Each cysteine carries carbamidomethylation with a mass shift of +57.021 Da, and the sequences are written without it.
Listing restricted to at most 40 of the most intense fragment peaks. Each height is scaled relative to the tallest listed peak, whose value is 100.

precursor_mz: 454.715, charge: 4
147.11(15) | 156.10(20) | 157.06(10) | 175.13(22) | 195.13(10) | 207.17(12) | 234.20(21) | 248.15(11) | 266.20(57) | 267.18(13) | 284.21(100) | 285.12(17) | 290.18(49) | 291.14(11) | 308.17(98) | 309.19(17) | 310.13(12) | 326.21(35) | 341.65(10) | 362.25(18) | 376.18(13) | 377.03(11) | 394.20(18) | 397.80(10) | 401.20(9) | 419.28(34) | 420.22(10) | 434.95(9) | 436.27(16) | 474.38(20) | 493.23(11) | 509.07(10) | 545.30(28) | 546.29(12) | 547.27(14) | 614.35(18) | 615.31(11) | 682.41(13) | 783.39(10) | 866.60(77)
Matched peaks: 175.13 [y1 +R], 474.38 [y3 +LW], 545.30 [y4 +A], 682.41 [y5 +H], 783.39 [y6 +T], 546.29 [y4 M+1]
Candidate: GGCQGGDKCLTHALWR
Est. probability: 0.90
Protein match: HTH-type transcriptional regulator IscR (iscR, P0AGL0)
Protein positions: 96-111
Observed mass: 1814.831 Da

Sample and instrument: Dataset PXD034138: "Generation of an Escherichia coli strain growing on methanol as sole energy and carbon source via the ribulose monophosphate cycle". The origin of the sample is Escherichia coli. Recorded for this sample: material: cells. The peptides come from proteins digested with trypsin. Run on Orbitrap Fusion Lumos. Fragment masses are of low resolution, good to about 0.5 m/z.